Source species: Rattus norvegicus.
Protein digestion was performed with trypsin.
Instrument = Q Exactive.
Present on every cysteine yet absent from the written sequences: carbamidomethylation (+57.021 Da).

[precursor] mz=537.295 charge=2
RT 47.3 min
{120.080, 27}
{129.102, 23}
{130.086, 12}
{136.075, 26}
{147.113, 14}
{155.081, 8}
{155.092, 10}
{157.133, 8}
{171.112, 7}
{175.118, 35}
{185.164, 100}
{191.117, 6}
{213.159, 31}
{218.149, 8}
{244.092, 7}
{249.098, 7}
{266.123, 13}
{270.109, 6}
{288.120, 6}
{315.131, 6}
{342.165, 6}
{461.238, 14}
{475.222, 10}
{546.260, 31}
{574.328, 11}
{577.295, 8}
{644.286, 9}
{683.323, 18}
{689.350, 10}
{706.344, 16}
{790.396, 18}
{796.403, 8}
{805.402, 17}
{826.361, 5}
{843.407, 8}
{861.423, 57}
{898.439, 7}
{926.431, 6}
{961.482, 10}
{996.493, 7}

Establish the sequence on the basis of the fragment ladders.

The neutral mass of the precursor (m/z 537.295, 2+) is 1072.575 Da.

y series, C-terminal end first, starting from the mass of water plus a proton (19.018):
y1 147.113: +128.095 = K
y2 218.149: +71.036 = A
y4 461.238: +243.089 = maybe D + Q, or E + N, or G + W; order not shown
y5 574.328: +113.090 = L/I
y6 689.350: +115.022 = D
y7 790.396: +101.046 = T
y8 861.423: +71.027 = A
Interval from the last y ion to the full peptide (MH+): 212.16 = maybe L/I + V; order not shown

Together the steps give (212.16 Da)ATDL(243.089 Da)AK, with each open stretch written as its mass. Read L as L or I.

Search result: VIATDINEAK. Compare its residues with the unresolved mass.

212.16 = VI (calculated 212.152)
243.089 = NE (calculated 243.086)
Peptide mass: 1072.576 Da (calculated).

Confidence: almost certain
Labelled peaks: y1 = 147.113 | y2 = 218.149 | y4 = 461.238 | y5 = 574.328 | y6 = 689.350 | y7 = 790.396 | y8 = 861.423 | b2 = 213.159 | y1-18 = 129.102 | y1-17 = 130.086 | y8-18 = 843.407 | a2 = 185.164 | internal NE = 244.092 | internal ATD-18 = 270.109 | internal ATD = 288.120 | internal NEA = 315.131
Apparently also in the isolation window: HQAFEAELHANADR, 3+, precursor 536.92. Ions: y1 = 175.118 | b2 = 266.123 | y5 = 546.260 | y6 = 683.323 | y7 = 796.403 | b8 = 926.431 | y9 = 996.493